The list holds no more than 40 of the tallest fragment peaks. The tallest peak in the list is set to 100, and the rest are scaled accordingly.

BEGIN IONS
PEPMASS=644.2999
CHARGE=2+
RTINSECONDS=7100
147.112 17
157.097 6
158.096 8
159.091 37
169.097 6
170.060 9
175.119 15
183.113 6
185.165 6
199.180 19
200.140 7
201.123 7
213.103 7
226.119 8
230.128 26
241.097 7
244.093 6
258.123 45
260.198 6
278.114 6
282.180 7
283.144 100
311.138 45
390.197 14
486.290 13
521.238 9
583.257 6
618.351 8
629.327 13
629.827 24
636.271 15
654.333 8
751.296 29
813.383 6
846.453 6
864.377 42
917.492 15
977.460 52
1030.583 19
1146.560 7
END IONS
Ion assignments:
a2 283.144
y8 977.460
b2 311.138
y7 864.377
y6 751.296
y1 147.112
y5 636.271
y3 390.197
y4 521.238
int. NE 244.093
Ranked matches:
  YFLLDDMNEK (prob. 0.99)
Modified residues: none
Molecular formula: C58H86N12O19S
Calculated mass: 1286.5853 Da
Matched intensity: 48%
Cleavages seen: 7 of 9
Observed mass: 1286.585 Da

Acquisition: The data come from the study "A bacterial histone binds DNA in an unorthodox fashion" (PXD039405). Conditions of this sample: organism: Bdellovibrio bacteriovorus; material: cells; extract: whole cell extract; method: Q Exactive, HCD, 120 min gradient. The protease here was trypsin. Fragmented using HCD.